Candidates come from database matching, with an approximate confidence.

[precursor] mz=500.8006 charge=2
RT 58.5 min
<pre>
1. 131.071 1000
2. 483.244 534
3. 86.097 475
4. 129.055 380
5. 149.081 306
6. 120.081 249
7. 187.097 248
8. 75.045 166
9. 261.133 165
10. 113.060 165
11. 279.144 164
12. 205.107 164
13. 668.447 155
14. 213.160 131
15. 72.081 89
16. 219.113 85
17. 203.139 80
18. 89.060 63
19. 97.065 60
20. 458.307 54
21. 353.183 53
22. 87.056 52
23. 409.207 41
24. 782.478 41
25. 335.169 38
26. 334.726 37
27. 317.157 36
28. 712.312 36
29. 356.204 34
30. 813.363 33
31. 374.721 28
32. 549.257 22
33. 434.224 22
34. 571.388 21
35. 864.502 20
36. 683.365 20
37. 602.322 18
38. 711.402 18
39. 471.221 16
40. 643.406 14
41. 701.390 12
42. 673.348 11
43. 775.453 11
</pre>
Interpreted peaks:
86.097,imm L/I
87.056,imm N
120.081,imm F
219.113,b(2)+
334.726,y(6)++
458.307,y(4)+
571.388,y(5)+
668.447,y(6)+
782.478,y(7)+
Assignment: FANPILIGR - very strong, 99%
Mods: none
Molecular formula: C47H77N13O11
Precursor error: +0.1 ppm
Matched intensity: 22%
Source protein: DNA repair and recombination protein RAD54, putative (PF3D7_0803400, Q8IAN4)
Position in protein: 333-341
Protein's organism: Plasmodium falciparum

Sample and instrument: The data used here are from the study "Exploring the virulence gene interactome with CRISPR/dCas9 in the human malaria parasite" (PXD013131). The sample comes from Plasmodium falciparum 3D7. The sample: strain: 3D7. enzyme=trypsin. Fragmentation: HCD; instrument: Q Exactive HF-X.